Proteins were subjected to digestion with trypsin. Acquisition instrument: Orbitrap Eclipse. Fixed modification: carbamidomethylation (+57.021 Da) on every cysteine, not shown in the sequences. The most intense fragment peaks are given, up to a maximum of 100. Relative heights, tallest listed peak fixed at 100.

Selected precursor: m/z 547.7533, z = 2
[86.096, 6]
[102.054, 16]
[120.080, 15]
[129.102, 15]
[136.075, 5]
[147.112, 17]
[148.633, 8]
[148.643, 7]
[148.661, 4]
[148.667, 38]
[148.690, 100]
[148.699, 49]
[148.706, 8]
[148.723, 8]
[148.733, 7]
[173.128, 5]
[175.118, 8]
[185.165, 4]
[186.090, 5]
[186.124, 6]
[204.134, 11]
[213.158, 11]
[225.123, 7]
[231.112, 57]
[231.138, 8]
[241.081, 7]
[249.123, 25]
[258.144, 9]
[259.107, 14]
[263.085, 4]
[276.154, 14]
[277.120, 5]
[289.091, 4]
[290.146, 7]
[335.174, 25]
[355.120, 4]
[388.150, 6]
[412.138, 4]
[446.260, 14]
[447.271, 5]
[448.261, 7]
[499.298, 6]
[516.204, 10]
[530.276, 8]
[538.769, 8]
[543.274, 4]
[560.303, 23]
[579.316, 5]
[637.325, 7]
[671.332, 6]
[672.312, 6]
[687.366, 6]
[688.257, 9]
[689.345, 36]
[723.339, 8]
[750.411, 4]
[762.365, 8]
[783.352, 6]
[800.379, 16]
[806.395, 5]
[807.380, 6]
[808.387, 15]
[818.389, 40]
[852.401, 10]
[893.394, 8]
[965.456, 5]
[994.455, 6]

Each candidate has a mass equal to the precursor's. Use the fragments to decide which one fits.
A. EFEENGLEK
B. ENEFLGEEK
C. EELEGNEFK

(A)
Matched b and y ion counts: 8 for A, 3 for B and 3 for C.

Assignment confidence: 0.99
What each peak is: 147.11: y1 | 276.15: y2 | 446.26: y4 | 560.30: y5 | 689.35: y6 | 818.39: y7 | 965.46: y8 | 277.12: b2 | 129.10: y1-H2O | 258.14: y2-H2O | 543.27: y5-NH3 | 671.33: y6-H2O | 672.31: y6-NH3 | 800.38: y7-H2O | 259.11: b2-H2O | 388.15: b3-H2O | 688.26: b6-H2O | 102.05: a1 | 249.12: a2 | 86.10: Imm-L/I | 120.08: Imm-F